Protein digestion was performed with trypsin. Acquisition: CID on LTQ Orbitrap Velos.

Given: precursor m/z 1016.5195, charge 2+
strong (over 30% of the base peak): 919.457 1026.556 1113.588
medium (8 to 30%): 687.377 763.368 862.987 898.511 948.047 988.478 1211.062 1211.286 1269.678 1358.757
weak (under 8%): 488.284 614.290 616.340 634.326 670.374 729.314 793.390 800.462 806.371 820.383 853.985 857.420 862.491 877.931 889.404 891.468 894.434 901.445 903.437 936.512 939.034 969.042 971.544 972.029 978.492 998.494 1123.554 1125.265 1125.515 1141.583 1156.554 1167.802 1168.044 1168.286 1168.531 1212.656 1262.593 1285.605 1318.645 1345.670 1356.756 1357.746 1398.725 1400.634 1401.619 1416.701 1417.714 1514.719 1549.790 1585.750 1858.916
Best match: IIFEMEGVSPEIAQEALR - near certain
Modifications: none; Formula: C90H146N22O29S; Intensity explained: 60%; Bonds covered: 10 of 17; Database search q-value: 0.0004; Measured neutral mass: 2031.024 Da; Residues the ladder does not order: F3-M5, P10-E11, E15-R18
Assigned peaks:
  1113.588 y10
  919.457 b8
  1026.556 y9
  988.478 b9-H2O
  687.377 y6
  1269.678 y12
  763.368 b6
  1345.670 b12
  820.383 b7
  1212.656 y11
  800.462 y7
  1398.725 y13
  616.340 y5
  891.468 a8
  901.445 b8-H2O
  903.437 y16++
  1416.701 b13
  488.284 y4
  894.434 y16-H2O++
  634.326 b5